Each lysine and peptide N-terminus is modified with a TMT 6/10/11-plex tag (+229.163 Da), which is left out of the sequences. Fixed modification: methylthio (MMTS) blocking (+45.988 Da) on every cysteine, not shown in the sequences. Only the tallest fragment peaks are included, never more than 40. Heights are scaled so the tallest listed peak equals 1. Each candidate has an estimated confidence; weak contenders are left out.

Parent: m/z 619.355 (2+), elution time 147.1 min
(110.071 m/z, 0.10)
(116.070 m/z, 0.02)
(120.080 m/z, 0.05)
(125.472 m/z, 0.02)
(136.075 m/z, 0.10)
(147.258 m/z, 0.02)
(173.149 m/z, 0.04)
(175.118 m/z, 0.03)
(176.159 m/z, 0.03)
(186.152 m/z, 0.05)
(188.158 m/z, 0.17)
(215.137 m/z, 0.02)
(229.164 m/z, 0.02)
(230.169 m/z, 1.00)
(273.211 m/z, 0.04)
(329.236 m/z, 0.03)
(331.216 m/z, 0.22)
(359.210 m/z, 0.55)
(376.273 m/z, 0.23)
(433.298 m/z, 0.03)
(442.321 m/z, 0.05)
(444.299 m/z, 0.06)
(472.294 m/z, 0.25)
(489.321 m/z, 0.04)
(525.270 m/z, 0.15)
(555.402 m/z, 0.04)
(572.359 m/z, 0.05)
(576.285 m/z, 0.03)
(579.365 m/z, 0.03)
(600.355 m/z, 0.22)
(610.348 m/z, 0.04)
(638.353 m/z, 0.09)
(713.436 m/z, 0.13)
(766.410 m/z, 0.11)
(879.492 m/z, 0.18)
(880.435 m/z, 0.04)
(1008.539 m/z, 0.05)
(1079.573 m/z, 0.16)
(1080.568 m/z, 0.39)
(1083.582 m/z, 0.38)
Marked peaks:
376.273: y1 +K
525.270: y2 +C
638.353: y3 +I
879.492: y6 +AVA
359.210: b1 +E
600.355: b4 +AVA
713.436: b5 +I
331.216: a1
572.359: a4
610.348: parent-H2O++
230.169: tag ion
Peptide: EAVAICK
Confidence: fairly high, 90%
Mods: only the fixed ones | Calculated monoisotopic mass: 1236.6976 Da | Share of listed intensity explained: 55% | Bond coverage: 4 of 6

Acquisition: The study's record names Mus musculus and Rattus norvegicus. Digestion protease: trypsin. What were the spectra measured on? Q Exactive HF.